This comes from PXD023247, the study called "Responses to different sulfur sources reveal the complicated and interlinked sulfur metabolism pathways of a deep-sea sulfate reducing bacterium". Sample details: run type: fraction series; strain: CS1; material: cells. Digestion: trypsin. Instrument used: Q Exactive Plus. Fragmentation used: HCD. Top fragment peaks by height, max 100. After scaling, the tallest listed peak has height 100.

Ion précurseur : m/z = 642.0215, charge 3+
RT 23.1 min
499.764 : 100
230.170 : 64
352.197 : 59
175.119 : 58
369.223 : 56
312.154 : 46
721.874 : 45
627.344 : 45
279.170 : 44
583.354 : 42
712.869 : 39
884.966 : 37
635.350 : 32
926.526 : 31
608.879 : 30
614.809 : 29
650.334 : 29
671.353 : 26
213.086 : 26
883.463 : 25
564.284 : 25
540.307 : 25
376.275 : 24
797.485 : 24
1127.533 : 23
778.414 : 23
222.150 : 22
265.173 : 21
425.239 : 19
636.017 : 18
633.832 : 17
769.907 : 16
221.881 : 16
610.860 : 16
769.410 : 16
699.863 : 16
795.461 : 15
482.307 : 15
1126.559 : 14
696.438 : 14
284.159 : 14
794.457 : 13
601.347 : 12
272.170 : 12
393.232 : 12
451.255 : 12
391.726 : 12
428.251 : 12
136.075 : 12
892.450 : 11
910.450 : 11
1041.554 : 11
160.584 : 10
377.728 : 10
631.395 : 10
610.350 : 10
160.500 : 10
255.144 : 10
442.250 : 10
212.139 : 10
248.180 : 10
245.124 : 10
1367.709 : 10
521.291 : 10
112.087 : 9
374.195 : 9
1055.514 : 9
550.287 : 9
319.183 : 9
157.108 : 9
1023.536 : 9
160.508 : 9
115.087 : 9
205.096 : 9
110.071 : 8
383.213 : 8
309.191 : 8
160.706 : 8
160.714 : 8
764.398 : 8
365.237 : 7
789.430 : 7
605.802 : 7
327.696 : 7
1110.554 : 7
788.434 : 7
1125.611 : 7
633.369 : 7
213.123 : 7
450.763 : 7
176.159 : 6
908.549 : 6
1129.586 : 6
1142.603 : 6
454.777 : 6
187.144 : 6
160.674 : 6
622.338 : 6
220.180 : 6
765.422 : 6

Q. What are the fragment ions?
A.
| m/z | ion |
|---|---|
| 112.087 | Imm-R-NH3 |
| 157.108 | y1-H2O |
| 175.119 | y1 |
| 222.150 | b2++ |
| 230.170 | cleaved tag |
| 255.144 | y2-NH3 |
| 272.170 | y2 |
| 279.170 | b3++ |
| 319.183 | b4-NH3++ |
| 327.696 | b4++ |
| 352.197 | y3-NH3 |
| 369.223 | y3 |
| 383.213 | b5-NH3++ |
| 391.726 | b5++ |
| 442.250 | b6++ |
| 482.307 | y4 |
| 499.764 | b7++ |
| 540.307 | b3-NH3 |
| 564.284 | b8++ |
| 583.354 | y5 |
| 605.802 | b9-H2O++ |
| 614.809 | b9++ |
| 636.017 | precursor-H2O+++ |
| 671.353 | b10++ |
| 696.438 | y6 |
| 712.869 | b11-H2O++ |
| 721.874 | b11++ |
| 765.422 | b5-NH3 |
| 769.410 | b12-H2O++ |
| 769.907 | b12-NH3++ |
| 778.414 | b12++ |
| 797.485 | y7 |
| 926.526 | y8 |
| 1023.536 | y9-H2O |
| 1041.554 | y9 |
| 1142.603 | y10 |
| 1367.709 | y12 |

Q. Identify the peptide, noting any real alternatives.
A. (tmt)-GRNPQTDETITLPPR
ID confidence: 0.99

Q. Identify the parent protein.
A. Integration host factor subunit alpha (DQK91_03770, A0A6P1ZKF7), residues 65 to 79.

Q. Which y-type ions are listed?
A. y1, y2, y3, y4, y5, y6, y7, y8, y9, y10 and y12.